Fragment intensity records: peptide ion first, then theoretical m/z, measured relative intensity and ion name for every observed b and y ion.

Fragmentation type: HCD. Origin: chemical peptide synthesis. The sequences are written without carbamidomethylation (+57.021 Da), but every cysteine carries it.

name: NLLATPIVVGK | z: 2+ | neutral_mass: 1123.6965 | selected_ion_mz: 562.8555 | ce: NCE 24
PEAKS
  204.134 ... 6 = y2
  228.134 ... 68 = b2
  303.203 ... 5 = y3
  341.218 ... 52 = b3
  402.271 ... 3 = y4
  412.255 ... 11 = b4
  449.292 ... 2 = y9 2+
  505.834 ... 2 = y10 2+
  513.303 ... 4 = b5
  612.408 ... 23 = y6
  713.456 ... 34 = y7
  784.493 ... 92 = y8
  897.577 ... 100 = y9
  921.577 ... 1 = b9

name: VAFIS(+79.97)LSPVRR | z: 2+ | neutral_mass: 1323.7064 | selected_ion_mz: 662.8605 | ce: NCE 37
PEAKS
  171.113 ... 12 = b2
  175.119 ... 36 = y1
  307.690 ... 4 = y5 2+
  318.181 ... 11 = b3
  364.232 ... 5 = y6 2+
  527.341 ... 8 = y4
  614.373 ... 100 = y5
  727.457 ... 3 = y6

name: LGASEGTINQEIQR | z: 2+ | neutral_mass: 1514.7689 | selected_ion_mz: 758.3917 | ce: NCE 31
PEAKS
  171.113 ... 44 = b2
  175.119 ... 21 = y1
  242.150 ... 19 = b3
  303.178 ... 26 = y2
  329.182 ... 8 = b4
  416.262 ... 22 = y3
  458.225 ... 5 = b5
  515.246 ... 2 = b6
  529.783 ... 1 = y9 2+
  545.304 ... 24 = y4
  594.304 ... 1 = y10 2+
  616.294 ... 3 = b7
  637.820 ... 2 = y11 2+
  673.363 ... 24 = y5
  729.378 ... 1 = b8
  787.406 ... 87 = y6
  900.490 ... 49 = y7
  1001.537 ... 30 = y8
  1058.559 ... 100 = y9
  1187.601 ... 33 = y10
  1274.634 ... 25 = y11
  1345.671 ... 5 = y12
  1402.692 ... 7 = y13

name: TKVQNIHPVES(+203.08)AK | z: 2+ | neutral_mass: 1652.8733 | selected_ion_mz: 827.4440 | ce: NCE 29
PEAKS
  147.113 ... 9 = y1
  230.150 ... 57 = b2
  329.218 ... 28 = b3
  457.277 ... 9 = b4
  684.404 ... 35 = b6
  821.463 ... 100 = b7
  833.425 ... 14 = y6
  970.484 ... 16 = y7
  1146.627 ... 15 = b10

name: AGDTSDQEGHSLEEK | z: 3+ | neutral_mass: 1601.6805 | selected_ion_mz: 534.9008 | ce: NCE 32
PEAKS
  129.066 ... 67 = b2
  147.113 ... 26 = y1
  244.093 ... 46 = b3
  276.155 ... 39 = y2
  345.140 ... 12 = b4
  371.690 ... 3 = y6 2+
  400.201 ... 7 = y7 2+
  405.198 ... 13 = y3
  432.173 ... 4 = b5
  464.722 ... 4 = y8 2+
  518.282 ... 11 = y4
  528.751 ... 14 = y9 2+
  547.199 ... 2 = b6
  586.265 ... 39 = y10 2+
  605.314 ... 32 = y5
  629.781 ... 100 = y11 2+
  680.305 ... 73 = y12 2+
  737.818 ... 46 = y13 2+
  742.373 ... 16 = y6
  766.329 ... 74 = y14 2+
  799.394 ... 44 = y7
  928.437 ... 27 = y8
  1056.496 ... 10 = y9
  1171.523 ... 12 = y10
  1258.555 ... 10 = y11

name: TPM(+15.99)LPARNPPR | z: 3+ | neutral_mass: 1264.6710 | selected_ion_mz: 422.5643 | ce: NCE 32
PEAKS
  175.119 ... 9 = y1
  199.108 ... 6 = b2
  272.172 ... 1 = y2
  320.188 ... 1 = y5 2+
  346.143 ... 1 = b3
  355.706 ... 4 = y6 2+
  369.224 ... 12 = y3
  404.233 ... 96 = y7 2+
  460.775 ... 100 = y8 2+
  483.267 ... 7 = y4
  534.293 ... 72 = y9 2+
  582.819 ... 28 = y10 2+
  807.458 ... 1 = y7

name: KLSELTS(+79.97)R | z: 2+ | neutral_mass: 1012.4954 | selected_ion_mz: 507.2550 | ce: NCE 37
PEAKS
  175.119 ... 12 = y1
  242.186 ... 29 = b2
  329.218 ... 6 = b3
  458.261 ... 100 = b4
  772.324 ... 6 = y6

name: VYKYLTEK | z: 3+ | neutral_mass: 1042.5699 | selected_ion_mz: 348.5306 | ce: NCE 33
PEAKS
  147.113 ... 78 = y1
  276.155 ... 37 = y2
  377.203 ... 100 = y3
  391.234 ... 8 = b3
  472.758 ... 4 = y7 2+
  490.287 ... 36 = y4
  554.297 ... 4 = b4
  653.350 ... 95 = y5
  781.445 ... 26 = y6

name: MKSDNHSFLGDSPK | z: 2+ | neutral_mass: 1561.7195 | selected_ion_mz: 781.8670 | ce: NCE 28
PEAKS
  147.113 ... 12 = y1
  244.166 ... 54 = y2
  260.143 ... 23 = b2
  331.198 ... 67 = y3
  462.202 ... 15 = b4
  503.246 ... 35 = y5
  551.270 ... 12 = y10 2+
  576.245 ... 12 = b5
  616.330 ... 21 = y6
  652.299 ... 100 = y12 2+
  713.304 ... 25 = b6
  716.347 ... 35 = y13 2+
  763.398 ... 25 = y7
  800.336 ... 10 = b7
  850.430 ... 52 = y8
  947.404 ... 10 = b8
  987.489 ... 35 = y9
  1060.488 ... 27 = b9
  1101.532 ... 27 = y10
  1117.510 ... 10 = b10
  1216.559 ... 15 = y11
  1232.536 ... 50 = b11
  1303.591 ... 65 = y12
  1319.568 ... 38 = b12

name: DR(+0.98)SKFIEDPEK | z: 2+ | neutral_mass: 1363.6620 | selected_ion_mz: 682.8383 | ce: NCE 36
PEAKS
  147.113 ... 24 = y1
  273.119 ... 8 = b2
  276.155 ... 12 = y2
  360.151 ... 5 = b3
  373.208 ... 100 = y3
  488.235 ... 13 = y4
  503.266 ... 3 = y8 2+
  546.782 ... 4 = y9 2+
  617.278 ... 13 = y5
  635.315 ... 3 = b5
  730.362 ... 15 = y6
  748.399 ... 1 = b6
  877.430 ... 34 = y7
  992.468 ... 5 = b8
  1005.525 ... 7 = y8
  1092.557 ... 19 = y9

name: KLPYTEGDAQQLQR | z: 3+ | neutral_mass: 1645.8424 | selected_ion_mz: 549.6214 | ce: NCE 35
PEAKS
  175.119 ... 42 = y1
  208.634 ... 2 = y3 2+
  242.186 ... 18 = b2
  303.178 ... 35 = y2
  336.693 ... 2 = y5 2+
  339.239 ... 3 = b3
  416.262 ... 65 = y3
  488.243 ... 2 = b9 2+
  502.302 ... 8 = b4
  544.320 ... 100 = y4
  603.350 ... 6 = b5
  672.379 ... 38 = y5
  703.339 ... 1 = y12 2+
  732.393 ... 6 = b6
  743.416 ... 17 = y6
  789.414 ... 3 = b7
  858.443 ... 7 = y7
  904.441 ... 33 = b8
  915.464 ... 15 = y8
  975.478 ... 11 = b9
  1044.507 ... 5 = y9
  1103.537 ... 5 = b10
  1145.555 ... 5 = y10
  1231.595 ... 2 = b11

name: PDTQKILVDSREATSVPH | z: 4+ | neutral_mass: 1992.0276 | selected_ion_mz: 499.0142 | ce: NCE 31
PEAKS
  156.077 ... 61 = y1
  213.087 ... 15 = b2
  253.130 ... 100 = y2
  285.648 ... 3 = b5 2+
  314.135 ... 7 = b3
  342.190 ... 21 = b6 2+
  352.198 ... 2 = y3
  398.732 ... 4 = b7 2+
  439.230 ... 2 = y4
  442.193 ... 13 = b4
  485.260 ... 1 = b13 3+
  492.249 ... 39 = y9 2+
  505.779 ... 4 = b9 2+
  517.954 ... 2 = y14 3+
  540.278 ... 2 = y5
  547.953 ... 2 = b15 3+
  549.762 ... 20 = y10 2+
  570.288 ... 24 = b5
  594.323 ... 8 = y16 3+
  599.297 ... 33 = y11 2+
  613.327 ... 2 = b17 3+
  627.346 ... 3 = b11 2+
  632.666 ... 15 = y17 3+
  655.839 ... 36 = y12 2+
  683.372 ... 9 = b6
  712.381 ... 8 = y13 2+
  727.386 ... 1 = b13 2+
  776.428 ... 2 = y14 2+
  777.910 ... 2 = b14 2+
  796.456 ... 2 = b7
  821.426 ... 6 = b15 2+
  870.960 ... 1 = b16 2+